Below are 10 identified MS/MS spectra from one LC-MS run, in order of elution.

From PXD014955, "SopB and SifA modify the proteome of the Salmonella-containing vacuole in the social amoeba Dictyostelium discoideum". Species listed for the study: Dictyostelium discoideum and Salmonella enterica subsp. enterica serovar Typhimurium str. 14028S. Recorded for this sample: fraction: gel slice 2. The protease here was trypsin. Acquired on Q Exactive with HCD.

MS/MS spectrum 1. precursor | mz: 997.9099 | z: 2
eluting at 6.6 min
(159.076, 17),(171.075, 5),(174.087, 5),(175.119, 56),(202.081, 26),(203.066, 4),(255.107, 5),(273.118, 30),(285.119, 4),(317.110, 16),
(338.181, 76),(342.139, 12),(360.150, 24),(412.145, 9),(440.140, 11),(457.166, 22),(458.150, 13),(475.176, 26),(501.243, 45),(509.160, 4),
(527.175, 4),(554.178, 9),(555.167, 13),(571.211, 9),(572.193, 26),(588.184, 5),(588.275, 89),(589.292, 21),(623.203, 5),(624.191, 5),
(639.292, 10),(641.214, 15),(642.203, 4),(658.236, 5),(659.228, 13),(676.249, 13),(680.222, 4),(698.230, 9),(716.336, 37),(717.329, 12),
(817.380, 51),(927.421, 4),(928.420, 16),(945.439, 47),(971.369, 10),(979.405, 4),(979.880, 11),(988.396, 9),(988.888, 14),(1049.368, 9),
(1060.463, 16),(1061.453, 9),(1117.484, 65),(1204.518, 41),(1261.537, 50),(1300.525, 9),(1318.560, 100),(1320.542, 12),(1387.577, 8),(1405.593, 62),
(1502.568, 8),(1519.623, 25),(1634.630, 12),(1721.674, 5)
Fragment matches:
159.08,b2
174.09,int. NS-CO
175.12,y1
202.08,int. NS
203.07,int. SD
255.11,b3-H2O
273.12,b3
317.11,int. NSD
338.18,y2
342.14,b4-H2O
360.15,b4
457.17,b5-H2O
458.15,b5-NH3
475.18,b5
501.24,y3
571.21,b6-H2O
572.19,b6-NH3
588.28,y4
658.24,b7-H2O
659.23,b7-NH3
676.25,b7
716.34,y5
817.38,y6
927.42,y7-H2O
928.42,y7-NH3
945.44,y7
988.40,precursor-H2O++
988.89,precursor-NH3++
1049.37,b12
1060.46,y8
1117.48,y9
1204.52,y10
1261.54,y11
1318.56,y12
1387.58,y13-H2O
1405.59,y13
1519.62,y14
Best match: TGNSDNSGGSGDQTQSYYR at M+1
How sure: 0.99
Formula: C78H116N26O36 | Species: Dictyostelium discoideum | Order not shown by the fragments: T1-G2

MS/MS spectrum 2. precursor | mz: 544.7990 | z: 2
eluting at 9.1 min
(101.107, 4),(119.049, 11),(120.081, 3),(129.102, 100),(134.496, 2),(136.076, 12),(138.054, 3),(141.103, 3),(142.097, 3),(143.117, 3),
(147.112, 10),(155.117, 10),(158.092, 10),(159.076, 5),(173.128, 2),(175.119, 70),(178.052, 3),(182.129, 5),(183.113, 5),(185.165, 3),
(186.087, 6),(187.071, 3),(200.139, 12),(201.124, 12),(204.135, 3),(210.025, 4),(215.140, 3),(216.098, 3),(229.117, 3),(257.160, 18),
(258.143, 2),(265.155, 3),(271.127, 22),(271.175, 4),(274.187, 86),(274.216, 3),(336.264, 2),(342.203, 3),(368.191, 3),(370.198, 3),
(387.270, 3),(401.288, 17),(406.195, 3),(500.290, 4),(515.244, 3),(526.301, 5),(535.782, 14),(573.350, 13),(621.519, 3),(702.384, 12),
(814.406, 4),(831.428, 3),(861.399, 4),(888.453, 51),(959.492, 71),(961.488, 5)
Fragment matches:
101.11,a1
158.09,y1-NH3
159.08,int. GE-CO
175.12,y1
182.13,b2-H2O
183.11,b2-NH3
187.07,int. GE
200.14,b2
257.16,b3
274.19,y2
368.19,b4-H2O
387.27,y3
515.24,b5
535.78,precursor-NH3++
573.35,y4
814.41,b7
831.43,y6
888.45,y7
959.49,y8
Best match: KAGEEWLVR at M+1
How sure: 0.99
Formula: C49H78N14O14 | Species: Dictyostelium discoideum | Order not shown by the fragments: none

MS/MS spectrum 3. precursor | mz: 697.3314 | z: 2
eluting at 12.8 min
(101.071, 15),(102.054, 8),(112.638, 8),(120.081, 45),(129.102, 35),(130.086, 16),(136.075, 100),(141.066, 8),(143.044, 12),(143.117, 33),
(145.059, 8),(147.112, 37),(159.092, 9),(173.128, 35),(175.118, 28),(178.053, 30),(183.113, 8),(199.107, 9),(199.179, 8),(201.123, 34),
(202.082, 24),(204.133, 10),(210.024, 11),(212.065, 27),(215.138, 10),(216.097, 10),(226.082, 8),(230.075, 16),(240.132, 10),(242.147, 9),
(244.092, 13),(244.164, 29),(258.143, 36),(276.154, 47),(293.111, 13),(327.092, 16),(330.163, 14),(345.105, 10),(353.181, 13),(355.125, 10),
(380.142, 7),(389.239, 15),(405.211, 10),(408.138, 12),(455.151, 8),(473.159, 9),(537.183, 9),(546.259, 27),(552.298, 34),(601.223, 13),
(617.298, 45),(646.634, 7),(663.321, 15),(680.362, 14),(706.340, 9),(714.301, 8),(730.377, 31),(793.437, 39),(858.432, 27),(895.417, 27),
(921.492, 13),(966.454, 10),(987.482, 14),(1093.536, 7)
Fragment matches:
101.07,imm. Q
102.05,imm. E
129.10,y1-H2O
130.09,y1-NH3
136.08,imm. Y
143.04,b2
145.06,int. GS
147.11,y1
202.08,a3
212.07,b3-H2O
216.10,int. DQ-CO
230.08,b3
242.15,int. QL
244.09,int. DQ
258.14,y2-H2O
276.15,y2
327.09,b4-H2O
345.11,b4
389.24,y3
405.21,int. LQY
455.15,b5-H2O
473.16,b5
552.30,y4
601.22,b6
617.30,y10-H2O++
663.32,y5-NH3
680.36,y5
714.30,b7
793.44,y6
921.49,y7
Best match: [+27.9949]-GGSDQQLQYIEK
How sure: 0.85
Alternatives: something else, probability 0.15
Formula: C59H92N16O23 | Species: Dictyostelium discoideum | Order not shown by the fragments: G1-G2

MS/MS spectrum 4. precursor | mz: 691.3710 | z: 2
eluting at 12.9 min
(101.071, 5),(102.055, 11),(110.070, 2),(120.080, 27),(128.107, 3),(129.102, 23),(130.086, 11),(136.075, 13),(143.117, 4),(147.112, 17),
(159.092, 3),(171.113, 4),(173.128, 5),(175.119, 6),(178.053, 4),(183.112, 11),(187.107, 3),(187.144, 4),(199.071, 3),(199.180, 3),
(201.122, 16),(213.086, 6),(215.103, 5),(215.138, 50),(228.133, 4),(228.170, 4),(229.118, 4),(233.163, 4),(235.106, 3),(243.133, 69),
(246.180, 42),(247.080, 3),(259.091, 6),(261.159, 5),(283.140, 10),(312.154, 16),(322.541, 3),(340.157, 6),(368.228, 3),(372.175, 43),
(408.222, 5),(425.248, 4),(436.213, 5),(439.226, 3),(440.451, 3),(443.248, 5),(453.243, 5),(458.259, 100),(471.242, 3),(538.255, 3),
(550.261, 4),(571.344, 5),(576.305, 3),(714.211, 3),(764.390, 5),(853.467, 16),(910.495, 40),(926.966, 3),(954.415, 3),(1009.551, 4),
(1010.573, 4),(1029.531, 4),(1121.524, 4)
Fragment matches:
102.06,imm. E
129.10,y1-H2O
130.09,y1-NH3
147.11,y1
187.11,int. DV-CO
201.12,int. EV-CO
213.09,int. PD
215.10,int. DV
215.14,a2
228.17,y2-H2O
229.12,int. EV
243.13,b2
246.18,y2
259.09,int. EE
283.14,int. PNA
312.15,int. PDV
372.18,b3
443.25,a4
458.26,y4
471.24,b4
571.34,y5
853.47,y8
910.50,y9
1009.55,y10
Best match: LEEVGPNAIPDVK at M+1
How sure: 0.99
Formula: C61H101N15O21 | Species: Dictyostelium discoideum | Order not shown by the fragments: L1-E2, P6-A8, P10-D11

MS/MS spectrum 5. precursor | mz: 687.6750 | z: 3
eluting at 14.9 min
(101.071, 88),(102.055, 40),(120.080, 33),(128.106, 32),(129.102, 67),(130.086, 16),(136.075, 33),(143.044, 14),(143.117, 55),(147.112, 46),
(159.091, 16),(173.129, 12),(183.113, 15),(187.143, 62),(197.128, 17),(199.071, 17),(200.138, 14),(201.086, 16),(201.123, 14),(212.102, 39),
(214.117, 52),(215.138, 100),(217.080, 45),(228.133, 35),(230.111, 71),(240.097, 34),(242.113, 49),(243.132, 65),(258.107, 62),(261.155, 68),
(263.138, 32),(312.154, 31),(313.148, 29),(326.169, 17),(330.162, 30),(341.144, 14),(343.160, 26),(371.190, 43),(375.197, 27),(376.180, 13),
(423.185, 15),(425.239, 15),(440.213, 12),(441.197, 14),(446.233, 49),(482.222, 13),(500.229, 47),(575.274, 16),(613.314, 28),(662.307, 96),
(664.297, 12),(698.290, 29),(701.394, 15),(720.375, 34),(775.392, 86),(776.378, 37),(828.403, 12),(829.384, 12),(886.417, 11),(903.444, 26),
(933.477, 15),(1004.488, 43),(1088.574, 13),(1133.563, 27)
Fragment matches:
101.07,imm. Q
102.06,imm. E
129.10,y1-H2O
130.09,y1-NH3
147.11,y1
215.14,a2
243.13,b2
261.16,y2
312.15,int. ELS-H2O
330.16,int. ELS
371.19,b3
375.20,y3
446.23,y4
482.22,b4-H2O
500.23,b4
575.27,y5
613.31,b5
662.31,y6
775.39,y7
829.38,b7
886.42,y8-NH3
903.44,y8
1004.49,y9
Best match: LEQELSEVQTQLSEANNK at M+1
How sure: 0.98
Formula: C85H142N24O35 | Species: Dictyostelium discoideum | Order not shown by the fragments: L1-E2, S6-E7, V8-Q9

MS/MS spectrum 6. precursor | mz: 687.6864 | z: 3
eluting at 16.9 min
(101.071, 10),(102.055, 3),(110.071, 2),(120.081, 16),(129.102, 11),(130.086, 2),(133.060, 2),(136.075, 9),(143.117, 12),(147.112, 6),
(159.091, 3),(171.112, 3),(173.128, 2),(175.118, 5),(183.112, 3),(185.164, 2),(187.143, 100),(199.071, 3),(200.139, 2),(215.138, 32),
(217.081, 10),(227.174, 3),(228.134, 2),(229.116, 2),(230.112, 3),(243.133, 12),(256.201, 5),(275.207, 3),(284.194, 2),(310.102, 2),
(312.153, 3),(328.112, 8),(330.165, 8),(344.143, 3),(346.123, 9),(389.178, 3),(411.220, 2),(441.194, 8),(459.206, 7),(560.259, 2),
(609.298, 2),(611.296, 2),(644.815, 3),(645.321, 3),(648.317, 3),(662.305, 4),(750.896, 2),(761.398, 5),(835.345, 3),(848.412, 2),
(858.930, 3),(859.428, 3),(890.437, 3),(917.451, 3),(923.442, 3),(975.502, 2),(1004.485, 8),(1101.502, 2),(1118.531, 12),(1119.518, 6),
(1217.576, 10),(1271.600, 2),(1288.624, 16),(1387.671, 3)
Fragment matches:
102.06,imm. E
129.10,y1-H2O
130.09,y1-NH3
143.12,int. VA-CO
147.11,y1
171.11,int. VA
187.14,a2
199.07,int. ES-H2O
215.14,b2
217.08,int. ES
229.12,int. LD
243.13,int. LE
275.21,y2
284.19,int. LVA
312.15,int. LES-H2O
328.11,int. ESQ[+0.9840]-H2O
330.17,int. LES
346.12,int. ESQ[+0.9840]
459.21,int. LESQ[+0.9840]
560.26,b5
609.30,y10++
644.82,y11++
645.32,y11++ iso1
648.32,y5
750.90,y13++
761.40,y6
858.93,y15++
859.43,y15++ iso1
890.44,y7
923.44,y16++
1004.49,y8
1101.50,y9-NH3
1118.53,y9
1217.58,y10
1271.60,y11-NH3
1288.62,y11
Best match: TLESQ[+0.9840]LVAVNNELDEEKK at M+1
How sure: 0.90
Formula: C87H146N22O35 | Species: Dictyostelium discoideum | Order not shown by the fragments: T1-L2, S4-Q5, L6-V7, D14-E16

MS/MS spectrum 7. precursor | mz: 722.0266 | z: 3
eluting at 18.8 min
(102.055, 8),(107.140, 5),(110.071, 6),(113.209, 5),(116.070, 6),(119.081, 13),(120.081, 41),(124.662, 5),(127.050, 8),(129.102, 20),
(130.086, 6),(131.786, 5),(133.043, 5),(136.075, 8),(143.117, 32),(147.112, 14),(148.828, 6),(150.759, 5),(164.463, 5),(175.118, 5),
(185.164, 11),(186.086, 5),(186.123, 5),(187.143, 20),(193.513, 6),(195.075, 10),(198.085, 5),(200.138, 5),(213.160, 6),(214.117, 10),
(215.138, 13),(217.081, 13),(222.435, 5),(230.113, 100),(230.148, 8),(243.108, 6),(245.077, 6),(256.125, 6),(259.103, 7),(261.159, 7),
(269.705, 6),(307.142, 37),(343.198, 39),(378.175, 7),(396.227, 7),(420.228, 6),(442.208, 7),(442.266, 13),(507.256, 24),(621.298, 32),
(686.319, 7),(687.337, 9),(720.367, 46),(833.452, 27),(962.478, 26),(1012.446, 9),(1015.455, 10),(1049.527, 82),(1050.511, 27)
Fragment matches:
102.06,imm. E
129.10,y1-H2O
130.09,y1-NH3
133.04,imm. C(cam)
147.11,y1
185.16,int. LV-CO
186.12,int. NV-CO
213.16,int. LV
214.12,int. NV
217.08,int. ES
230.11,b2
243.11,int. QN
245.08,int. DE
307.14,y2
343.20,b3
420.23,y3
442.27,b4
507.26,y4
621.30,y5
687.34,y12-NH3++
720.37,y6
833.45,y7
1015.46,b9
1049.53,y9
Best match: TQLVDESQNVSEIVNSIC[+57.0215]K at M+1
How sure: 0.99
Formula: C89H151N25O35S | Species: Dictyostelium discoideum | Order not shown by the fragments: T1-Q2, D5-N9, S11-E12

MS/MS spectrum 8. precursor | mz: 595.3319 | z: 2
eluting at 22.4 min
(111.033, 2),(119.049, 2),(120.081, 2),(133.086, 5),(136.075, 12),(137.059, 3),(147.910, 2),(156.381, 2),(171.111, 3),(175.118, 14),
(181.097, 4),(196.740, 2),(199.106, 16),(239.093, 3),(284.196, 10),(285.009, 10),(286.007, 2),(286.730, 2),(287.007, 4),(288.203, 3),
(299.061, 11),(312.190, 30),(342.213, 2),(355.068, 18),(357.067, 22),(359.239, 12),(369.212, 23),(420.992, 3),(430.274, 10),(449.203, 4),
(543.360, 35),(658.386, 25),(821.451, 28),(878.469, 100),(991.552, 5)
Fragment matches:
136.08,imm. Y
171.11,a2
175.12,y1
181.10,b2-H2O
199.11,b2
284.20,a3
288.20,y2
312.19,b3
342.21,y3-NH3
359.24,y3
369.21,b4
430.27,y4
449.20,int. LGYD
543.36,y5
658.39,y6
821.45,y7
878.47,y8
991.55,y9
Best match: [+27.9949]-VALGYDLAALR
How sure: 0.90
Formula: C54H88N14O16 | Species: Dictyostelium discoideum | Order not shown by the fragments: V1-A2

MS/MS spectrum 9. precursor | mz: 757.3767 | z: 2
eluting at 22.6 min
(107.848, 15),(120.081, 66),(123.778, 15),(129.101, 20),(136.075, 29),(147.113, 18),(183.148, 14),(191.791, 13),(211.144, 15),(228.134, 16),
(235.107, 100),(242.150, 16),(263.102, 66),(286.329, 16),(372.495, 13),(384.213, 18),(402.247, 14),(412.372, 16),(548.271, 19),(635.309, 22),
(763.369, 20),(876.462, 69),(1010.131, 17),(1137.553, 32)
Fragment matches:
120.08,imm. F
129.10,y1-H2O
147.11,y1
228.13,int. IN
235.11,a2
242.15,int. IQ
263.10,b2
635.31,y5
763.37,y6
876.46,y7
1137.55,y9
Best match: DFINFIQSC[+57.0215]LQK at M+1
How sure: 0.90
Formula: C68H105N17O20S | Species: Dictyostelium discoideum | Order not shown by the fragments: D1-F2, N4-F5, S8-Q11

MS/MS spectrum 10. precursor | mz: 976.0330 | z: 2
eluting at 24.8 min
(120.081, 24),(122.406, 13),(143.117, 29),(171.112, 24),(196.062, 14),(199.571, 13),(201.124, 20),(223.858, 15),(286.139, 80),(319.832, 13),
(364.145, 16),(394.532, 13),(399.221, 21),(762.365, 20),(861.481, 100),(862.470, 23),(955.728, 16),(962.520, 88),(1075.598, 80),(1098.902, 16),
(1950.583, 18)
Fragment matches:
120.08,imm. F
143.12,a2
171.11,b2
286.14,b3
399.22,b4
762.37,b7
861.48,y7
962.52,y8
Best match: GIDIFDTLLTPINYQVK at M+1
How sure: 0.90
Formula: C91H144N20O27 | Species: Dictyostelium discoideum | Order not shown by the fragments: G1-I2, F5-T7, P11-K17